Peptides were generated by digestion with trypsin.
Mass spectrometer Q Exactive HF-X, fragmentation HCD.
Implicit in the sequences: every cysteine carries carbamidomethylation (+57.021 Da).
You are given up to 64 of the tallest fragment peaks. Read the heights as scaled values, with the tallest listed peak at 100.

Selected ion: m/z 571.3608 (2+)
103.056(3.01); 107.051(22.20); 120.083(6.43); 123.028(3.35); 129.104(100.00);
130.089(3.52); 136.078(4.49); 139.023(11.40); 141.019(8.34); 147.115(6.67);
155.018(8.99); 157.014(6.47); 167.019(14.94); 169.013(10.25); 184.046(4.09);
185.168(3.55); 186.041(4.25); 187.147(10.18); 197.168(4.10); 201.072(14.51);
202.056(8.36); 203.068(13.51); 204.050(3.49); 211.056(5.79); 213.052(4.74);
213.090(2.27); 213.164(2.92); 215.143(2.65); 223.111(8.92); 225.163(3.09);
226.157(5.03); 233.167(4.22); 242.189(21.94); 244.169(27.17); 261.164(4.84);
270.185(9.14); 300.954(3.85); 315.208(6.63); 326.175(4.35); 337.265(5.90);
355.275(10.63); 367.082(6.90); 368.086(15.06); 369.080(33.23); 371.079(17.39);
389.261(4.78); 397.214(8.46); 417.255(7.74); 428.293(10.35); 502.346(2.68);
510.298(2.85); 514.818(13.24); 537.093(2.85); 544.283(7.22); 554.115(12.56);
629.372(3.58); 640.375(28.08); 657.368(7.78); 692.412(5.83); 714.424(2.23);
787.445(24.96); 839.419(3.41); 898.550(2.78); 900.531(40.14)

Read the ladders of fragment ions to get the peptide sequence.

The precursor, m/z 571.3608 with charge state 2+, has neutral mass 1140.707 Da.

y ladder, starting at 19.018 for water plus a proton, read from the C-terminus:
y1 147.115: +128.097 = K
y2 244.169: +97.054 = P
y3 315.208: +71.039 = A
y4 428.293: +113.085 = L/I
y6 640.375: +212.082 = a gap consistent with D + P
y7 787.445: +147.070 = F
y8 900.531: +113.086 = L/I
Last y ion to MH+: 241.18 = a gap consistent with K + L/I

Beginning at a proton (1.007), read the b ions from the N-terminus:
b2 242.189: +241.182 = a gap consistent with K + L/I
b3 355.275: +113.086 = L/I
b4 502.346: +147.071 = F
b6 714.424: +212.078 = a gap consistent with D + P
b8 898.550: +184.126 = a gap consistent with A + L/I
Last b -> MH+ - H2O (whole peptide): 225.15 = a gap consistent with K + P

Putting the steps together: <241.182>LF<212.078>LAPK. This is not a full sequence. Mass does not tell L from I, so L stands for either.

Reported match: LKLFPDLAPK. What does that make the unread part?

The gap of 241.182 is LK, calculated 241.179.
The gap of 212.078 is PD, calculated 212.080.
The peptide's calculated mass is 1140.691 Da.

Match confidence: 0.99
Interpreted peaks:
* 129.104 = y1-H2O
* 900.531 = y8
* 640.375 = y6
* 244.169 = y2
* 787.445 = y7
* 242.189 = b2
* 514.818 = y9 2+
* 355.275 = b3
* 428.293 = y4
* 397.214 = int PDLA
* 147.115 = y1
* 315.208 = y3
* 120.083 = immonium F
* 337.265 = b3-H2O
* 226.157 = y2-H2O
* 389.261 = int KLF
* 326.175 = int PDL
* 130.089 = y1-NH3
* 225.163 = b2-NH3
* 898.550 = b8
* 502.346 = b4
* 714.424 = b6